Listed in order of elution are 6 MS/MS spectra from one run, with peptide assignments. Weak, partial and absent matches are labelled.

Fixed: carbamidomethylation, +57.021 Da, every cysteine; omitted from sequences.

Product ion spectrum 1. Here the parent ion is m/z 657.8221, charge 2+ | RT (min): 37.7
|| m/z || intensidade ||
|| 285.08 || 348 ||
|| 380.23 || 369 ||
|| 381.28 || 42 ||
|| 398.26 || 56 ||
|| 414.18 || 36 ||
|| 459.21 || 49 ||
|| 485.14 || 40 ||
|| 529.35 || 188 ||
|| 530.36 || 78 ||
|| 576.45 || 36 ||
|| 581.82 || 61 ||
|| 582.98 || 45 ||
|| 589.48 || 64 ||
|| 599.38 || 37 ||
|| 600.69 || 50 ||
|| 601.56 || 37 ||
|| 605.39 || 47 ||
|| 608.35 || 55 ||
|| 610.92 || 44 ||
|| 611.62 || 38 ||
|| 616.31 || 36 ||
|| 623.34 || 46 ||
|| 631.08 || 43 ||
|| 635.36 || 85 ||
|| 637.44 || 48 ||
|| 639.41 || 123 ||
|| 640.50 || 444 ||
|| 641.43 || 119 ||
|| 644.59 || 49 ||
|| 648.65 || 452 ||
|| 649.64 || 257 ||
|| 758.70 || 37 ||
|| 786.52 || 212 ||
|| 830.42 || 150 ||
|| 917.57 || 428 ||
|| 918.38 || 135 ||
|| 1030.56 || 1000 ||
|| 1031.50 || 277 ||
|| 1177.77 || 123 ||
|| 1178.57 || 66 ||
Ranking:
- HFISGDEPK(fo)EK | 0.70
- HFISGDEPKEK(fo) | 0.20
Precursor neutral mass: 1313.630 Da
Interpreted peaks under the best match: b2 285.08, b3-18 380.23, b3-18 isotope 381.28, b3 398.26, y3-18 414.18, y8^2+ 459.21, b4 485.14, y4 529.35, y4 isotope 530.36, y10^2+ 589.48, b6-18 639.41, prec-18^2+ 648.65, b7 786.52, y7 830.42, y8 917.57, y8 isotope 918.38, y9 1030.56, y9 isotope 1031.50, y10 1177.77, y10 isotope 1178.57

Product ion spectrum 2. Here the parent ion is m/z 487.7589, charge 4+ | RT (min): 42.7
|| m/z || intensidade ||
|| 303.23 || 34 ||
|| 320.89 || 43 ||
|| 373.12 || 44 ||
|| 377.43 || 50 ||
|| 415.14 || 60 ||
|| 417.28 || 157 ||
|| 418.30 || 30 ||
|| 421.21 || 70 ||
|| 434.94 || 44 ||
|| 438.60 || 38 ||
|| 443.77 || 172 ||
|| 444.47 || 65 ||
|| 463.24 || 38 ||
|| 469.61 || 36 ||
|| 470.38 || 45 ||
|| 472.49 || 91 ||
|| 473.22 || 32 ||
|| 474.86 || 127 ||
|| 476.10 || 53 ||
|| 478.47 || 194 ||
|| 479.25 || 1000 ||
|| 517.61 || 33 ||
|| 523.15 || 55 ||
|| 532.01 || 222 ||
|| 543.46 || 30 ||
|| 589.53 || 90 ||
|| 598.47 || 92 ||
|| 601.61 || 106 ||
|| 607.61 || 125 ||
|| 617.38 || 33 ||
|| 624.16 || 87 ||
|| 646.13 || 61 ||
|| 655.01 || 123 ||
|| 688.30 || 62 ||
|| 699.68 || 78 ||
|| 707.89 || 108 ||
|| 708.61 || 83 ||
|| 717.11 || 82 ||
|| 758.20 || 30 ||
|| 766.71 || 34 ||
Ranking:
- KINHFLGDHPTATVNGAR | 0.99
Mods: none
Chemical formula: C85H134N28O25
Share of listed intensity explained: 39%
Bond coverage: 9 of 17
Taxon: Rattus norvegicus
Precursor neutral mass: 1947.006 Da
Order not shown by the fragments: I2-F5, G7-H9, P10-T11, G16-R18
Interpreted peaks: y3 303.23, y4 417.28, y4 isotope 418.30, y9^2+ 443.77, b13^3+ 478.47, b9^2+ 532.01, y12-18^2+ 589.53, y12^2+ 598.47, y17^3+ 607.61, y6 617.38, y13^2+ 655.01, y7 688.30, b13-18^2+ 707.89, b13^2+ 717.11

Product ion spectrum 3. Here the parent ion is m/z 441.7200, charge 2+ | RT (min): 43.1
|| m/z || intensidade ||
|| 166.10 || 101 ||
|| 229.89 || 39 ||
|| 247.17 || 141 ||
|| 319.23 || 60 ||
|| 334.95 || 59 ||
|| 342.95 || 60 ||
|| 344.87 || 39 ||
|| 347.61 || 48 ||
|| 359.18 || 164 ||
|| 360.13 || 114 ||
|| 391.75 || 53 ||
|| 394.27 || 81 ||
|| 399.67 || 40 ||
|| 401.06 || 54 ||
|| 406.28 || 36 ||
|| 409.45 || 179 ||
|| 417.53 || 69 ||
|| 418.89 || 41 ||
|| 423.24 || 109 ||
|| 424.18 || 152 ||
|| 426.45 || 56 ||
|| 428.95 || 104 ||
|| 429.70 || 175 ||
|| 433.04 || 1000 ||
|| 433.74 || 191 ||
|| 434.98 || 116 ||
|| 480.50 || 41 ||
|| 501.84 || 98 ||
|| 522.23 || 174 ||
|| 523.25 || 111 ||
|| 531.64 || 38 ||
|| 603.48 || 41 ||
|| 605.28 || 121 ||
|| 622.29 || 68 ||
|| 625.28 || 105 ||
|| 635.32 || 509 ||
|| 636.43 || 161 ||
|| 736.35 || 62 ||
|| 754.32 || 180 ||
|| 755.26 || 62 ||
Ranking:
- RDEFSTK | 0.60
Precursor neutral mass: 881.425 Da
Interpreted peaks: b3 401.06, prec-18^2+ 433.04, b5 635.32, b5 isotope 636.43, b6 736.35

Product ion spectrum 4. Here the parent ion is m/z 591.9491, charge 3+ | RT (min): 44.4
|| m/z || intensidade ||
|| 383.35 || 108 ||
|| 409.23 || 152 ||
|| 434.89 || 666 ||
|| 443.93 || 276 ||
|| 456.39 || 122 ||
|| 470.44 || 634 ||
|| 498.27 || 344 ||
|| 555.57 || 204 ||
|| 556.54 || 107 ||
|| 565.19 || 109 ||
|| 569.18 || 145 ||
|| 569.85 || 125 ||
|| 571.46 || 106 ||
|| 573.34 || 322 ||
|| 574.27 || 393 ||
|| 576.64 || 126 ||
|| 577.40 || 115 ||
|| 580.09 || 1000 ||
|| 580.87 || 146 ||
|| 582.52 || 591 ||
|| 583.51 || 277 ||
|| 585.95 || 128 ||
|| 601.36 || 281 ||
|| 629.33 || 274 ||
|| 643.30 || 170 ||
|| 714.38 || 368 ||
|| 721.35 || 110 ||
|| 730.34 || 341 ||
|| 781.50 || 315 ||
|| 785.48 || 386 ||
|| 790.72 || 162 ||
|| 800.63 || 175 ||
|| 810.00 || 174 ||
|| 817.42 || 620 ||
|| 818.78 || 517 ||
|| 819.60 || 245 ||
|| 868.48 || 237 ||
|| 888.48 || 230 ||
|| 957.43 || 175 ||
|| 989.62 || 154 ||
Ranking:
- HGSK(fo)YLATASTMDHAR | 0.65
- HGS(fo)KYLATASTMDHAR | 0.15
- (fo)-HGSKYLATASTMDHAR | 0.10
Taxon: Rattus norvegicus
Precursor neutral mass: 1772.825 Da
Interpreted peaks under the best match: y3 383.35, y7^2+ 409.23, b8-18^2+ 434.89, b8^2+ 443.93, b9-18^2+ 470.44, y4 498.27, b11^2+ 573.34, prec-18^3+ 585.95, b5 601.36, y5 629.33, b6 714.38, y6 730.34, b7 785.48, y14^2+ 790.72, b15^2+ 800.63, y15-18^2+ 810.00, y7 817.42, y15^2+ 818.78, b8-18 868.48, y8 888.48, b9 957.43, y9 989.62

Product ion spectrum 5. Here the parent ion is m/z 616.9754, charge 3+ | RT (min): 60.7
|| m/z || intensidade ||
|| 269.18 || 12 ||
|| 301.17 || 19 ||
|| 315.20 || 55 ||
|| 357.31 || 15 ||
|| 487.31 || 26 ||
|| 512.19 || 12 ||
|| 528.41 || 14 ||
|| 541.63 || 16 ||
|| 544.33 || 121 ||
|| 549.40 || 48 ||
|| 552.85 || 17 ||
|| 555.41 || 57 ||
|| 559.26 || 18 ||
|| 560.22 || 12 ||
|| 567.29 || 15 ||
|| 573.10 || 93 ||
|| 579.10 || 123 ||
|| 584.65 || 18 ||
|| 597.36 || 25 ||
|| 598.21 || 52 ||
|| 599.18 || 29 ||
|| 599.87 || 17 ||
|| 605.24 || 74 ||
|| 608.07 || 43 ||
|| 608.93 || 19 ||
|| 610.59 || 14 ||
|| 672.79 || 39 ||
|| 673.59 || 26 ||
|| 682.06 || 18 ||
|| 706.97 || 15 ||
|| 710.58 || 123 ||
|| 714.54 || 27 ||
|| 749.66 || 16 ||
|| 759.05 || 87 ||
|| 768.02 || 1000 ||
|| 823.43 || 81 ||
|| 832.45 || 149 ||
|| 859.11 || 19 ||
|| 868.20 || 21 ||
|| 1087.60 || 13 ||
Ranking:
- GGAEN(deam)GQFPYLGEVKPGK | 0.98
Mods: deamidation on N5
Chemical formula: C83H125N21O27
Share of listed intensity explained: 75%
Bond coverage: 7 of 17
Precursor neutral mass: 1847.904 Da
Order not shown by the fragments: Q7-F8, P9-L11, G12-K18
Interpreted peaks: b4 315.20, b6 487.31, y10^2+ 544.33, y15^3+ 555.41, y16-18^3+ 573.10, y16^3+ 579.10, y13^2+ 710.58, y7 714.54, y14-18^2+ 759.05, y14^2+ 768.02, b16^2+ or y15-18^2+ 823.43, y15^2+ 832.45, y16^2+ 868.20

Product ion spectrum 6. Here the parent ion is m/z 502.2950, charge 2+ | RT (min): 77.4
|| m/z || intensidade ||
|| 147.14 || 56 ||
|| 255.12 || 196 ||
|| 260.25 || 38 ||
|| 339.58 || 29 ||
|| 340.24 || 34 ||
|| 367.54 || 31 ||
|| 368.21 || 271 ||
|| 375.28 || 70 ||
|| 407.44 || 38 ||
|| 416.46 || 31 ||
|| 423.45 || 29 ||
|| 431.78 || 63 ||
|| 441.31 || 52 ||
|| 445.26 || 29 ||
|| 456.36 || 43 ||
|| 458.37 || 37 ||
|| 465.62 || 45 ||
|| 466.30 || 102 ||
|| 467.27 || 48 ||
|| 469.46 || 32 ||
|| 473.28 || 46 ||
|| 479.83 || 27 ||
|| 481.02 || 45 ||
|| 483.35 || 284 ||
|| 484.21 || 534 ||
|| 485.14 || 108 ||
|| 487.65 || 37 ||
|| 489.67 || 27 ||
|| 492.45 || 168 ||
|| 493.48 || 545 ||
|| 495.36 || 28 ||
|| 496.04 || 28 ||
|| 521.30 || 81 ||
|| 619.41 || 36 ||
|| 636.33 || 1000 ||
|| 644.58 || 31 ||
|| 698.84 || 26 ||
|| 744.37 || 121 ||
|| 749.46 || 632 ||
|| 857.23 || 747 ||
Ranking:
- (fo)-LLLDNFLK | 0.90
Mods: formylation on the N-terminus
Chemical formula: C48H78N10O13
Share of listed intensity explained: 60%
Bond coverage: 6 of 7
Precursor neutral mass: 1002.575 Da
Order not shown by the fragments: N5-F6
Interpreted peaks: y1 147.14, b2 255.12, y2 260.25, a3 340.24, b3 368.21, y6^2+ 375.28, y7^2+ 431.78, b4-17 466.30, b4 483.35, prec-18^2+ 493.48, y4 521.30, y5 636.33, b6 744.37, y6 749.46

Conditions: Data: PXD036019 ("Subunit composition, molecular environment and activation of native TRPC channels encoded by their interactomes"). The study's record names Mus musculus and Rattus norvegicus. Brain plasma membrane-enriched fractions solubilised in ComplexioLyte CL-47 or CL-91; anti-TRPC antibody affinity purification on Dynabeads; SDS-PAGE, lanes split at 50 kDa, in-gel tryptic digest; nanoLC C18, positive-mode DDA on LTQ Orbitrap XL or Q Exactive HF-X. Sample conditions: material: brain plasma membrane-enriched fraction; extract: solubilised in ComplexioLyte CL-91. The digesting enzyme was trypsin. Fragment m/z values are accurate only to about 0.5.